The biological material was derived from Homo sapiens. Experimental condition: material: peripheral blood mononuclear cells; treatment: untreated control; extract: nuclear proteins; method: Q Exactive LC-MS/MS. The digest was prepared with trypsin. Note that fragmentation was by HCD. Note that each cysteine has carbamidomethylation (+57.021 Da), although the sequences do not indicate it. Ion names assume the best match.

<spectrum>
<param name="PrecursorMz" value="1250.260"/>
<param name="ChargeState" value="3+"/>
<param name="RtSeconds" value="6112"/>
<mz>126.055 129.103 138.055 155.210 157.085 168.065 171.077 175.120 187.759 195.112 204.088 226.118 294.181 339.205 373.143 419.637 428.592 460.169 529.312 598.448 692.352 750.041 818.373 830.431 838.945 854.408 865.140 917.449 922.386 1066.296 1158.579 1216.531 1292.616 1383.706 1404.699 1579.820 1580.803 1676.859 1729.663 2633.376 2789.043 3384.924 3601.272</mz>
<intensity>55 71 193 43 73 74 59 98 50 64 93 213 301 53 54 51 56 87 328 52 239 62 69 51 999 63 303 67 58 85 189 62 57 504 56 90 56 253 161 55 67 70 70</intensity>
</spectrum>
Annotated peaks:
y1 175.12
y4 529.31
y6 818.37
y7 917.45
y9 1158.58
y11 1383.71
y11 2+ 692.35
y13 1579.82
y14 1676.86
y14 2+ 838.95
y14-NH3 2+ 830.43
b4-H2O 373.14
b5-H2O 460.17
internal-PP 195.11
internal-PQ 226.12
internal-PPV 294.18
Best hit: DSSTSYTETKDPSSGQEVATPPVPQLQVCEPKER with an M+1 precursor - tentative
Neutral mass: 3747.758 Da (M+1 peak)